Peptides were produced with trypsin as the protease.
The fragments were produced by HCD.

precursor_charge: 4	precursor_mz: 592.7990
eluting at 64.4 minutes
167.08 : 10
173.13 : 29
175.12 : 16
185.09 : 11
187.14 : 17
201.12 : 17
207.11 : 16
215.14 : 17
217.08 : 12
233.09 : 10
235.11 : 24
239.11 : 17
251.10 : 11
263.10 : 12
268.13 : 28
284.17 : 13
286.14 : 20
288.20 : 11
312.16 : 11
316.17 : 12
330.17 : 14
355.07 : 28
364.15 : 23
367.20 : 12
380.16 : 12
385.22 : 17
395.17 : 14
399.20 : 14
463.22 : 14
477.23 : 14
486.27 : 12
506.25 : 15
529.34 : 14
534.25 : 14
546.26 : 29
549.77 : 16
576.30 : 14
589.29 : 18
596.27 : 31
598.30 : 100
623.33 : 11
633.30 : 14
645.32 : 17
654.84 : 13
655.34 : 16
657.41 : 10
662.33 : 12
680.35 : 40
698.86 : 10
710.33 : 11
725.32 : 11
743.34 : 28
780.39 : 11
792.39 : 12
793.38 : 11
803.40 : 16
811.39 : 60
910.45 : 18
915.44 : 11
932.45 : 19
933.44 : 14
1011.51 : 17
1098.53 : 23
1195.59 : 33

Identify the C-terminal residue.
That is lysine (K).

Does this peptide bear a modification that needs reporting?
No.

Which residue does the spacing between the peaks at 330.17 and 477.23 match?
Here the gap is 147.06, a match for phenylalanine (F) with its residue mass of 147.07.

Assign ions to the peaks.
y2 = 284.17; y3 = 385.22; y4 = 486.27; y5 = 623.33; y6 = 680.35; y7 = 811.39; y8 = 910.45; y9 = 1011.51; y9++ = 506.25; y10 = 1098.53; y10++ = 549.77; y11 = 1195.59; y11++ = 598.30; y11+++ = 399.20; y12++ = 654.84; b2 = 215.14; b3 = 330.17; b4 = 477.23; b5 = 576.30; y6-H2O = 662.33; y7-H2O = 793.38; y11-H2O++ = 589.29; b3-H2O = 312.16; b6-H2O = 645.32; b7-H2O = 792.39; a2 = 187.14; int(PS-H2O) = 167.08; int(SL-CO) = 173.13; int(PS) = 185.09; int(SL) = 201.12; int(SF-CO) = 207.11; int(TD) = 217.08; int(YS-H2O) = 233.09; int(SF) = 235.11; int(HT) = 239.11; int(YS) = 251.10; int(DF) = 263.10; int(PST-H2O) = 268.13; int(PST) = 286.14; int(TDF) = 364.15; int(TDFV) = 463.22; y12++ isotope = 655.34

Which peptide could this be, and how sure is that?
ITDFVSFYSLPSTVMGHTTHK
Reliability: 0.99

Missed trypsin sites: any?
It has none.

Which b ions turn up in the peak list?
b2, b3, b4 and b5.

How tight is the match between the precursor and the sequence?
The error is +4.2 ppm, given a calculated m/z of 592.7965.